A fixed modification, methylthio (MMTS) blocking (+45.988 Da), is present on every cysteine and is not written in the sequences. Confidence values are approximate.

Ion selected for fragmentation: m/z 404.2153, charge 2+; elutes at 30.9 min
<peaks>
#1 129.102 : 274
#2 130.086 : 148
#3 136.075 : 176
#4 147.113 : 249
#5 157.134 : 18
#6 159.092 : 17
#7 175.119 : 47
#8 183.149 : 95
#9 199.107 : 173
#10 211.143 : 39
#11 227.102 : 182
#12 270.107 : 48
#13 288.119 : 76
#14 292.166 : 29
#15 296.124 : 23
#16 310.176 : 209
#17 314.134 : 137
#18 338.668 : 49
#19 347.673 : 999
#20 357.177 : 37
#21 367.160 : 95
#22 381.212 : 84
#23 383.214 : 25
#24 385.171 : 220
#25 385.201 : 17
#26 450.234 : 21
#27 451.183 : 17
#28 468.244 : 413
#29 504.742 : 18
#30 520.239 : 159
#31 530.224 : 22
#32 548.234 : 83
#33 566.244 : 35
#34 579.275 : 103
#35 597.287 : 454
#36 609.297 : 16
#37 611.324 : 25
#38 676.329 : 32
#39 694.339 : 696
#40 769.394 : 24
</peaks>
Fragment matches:
ion	m/z
y1	147.113
y2	310.176
y3	381.212
y4	468.244
y5	597.287
y6	694.339
y6 2+	347.673
b2	211.143
y1-H2O	129.102
y1-NH3	130.086
y2-H2O	292.166
y4-H2O	450.234
y5-H2O	579.275
y6-H2O	676.329
y6-H2O 2+	338.668
a2	183.149
int(PE-CO)	199.107
int(PE)	227.102
int(ESA-H2O)	270.107
int(ESA)	288.119
int(PES-H2O)	296.124
int(PES)	314.134
int(PESA)	385.171
int(ESAY)	451.183
int(PESAY)	548.234
imm(Y)	136.075
Possible peptides:
- LPESAYK	confident
Mass error: -1.7 ppm
Share of listed intensity explained: 90%
Stretches of unproven order: none

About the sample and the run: In terms of species, the sample is from Marchantia polymorpha. Enzymatic digestion was performed using trypsin. Recorded with HCD fragmentation (instrument: Orbitrap Exploris 480).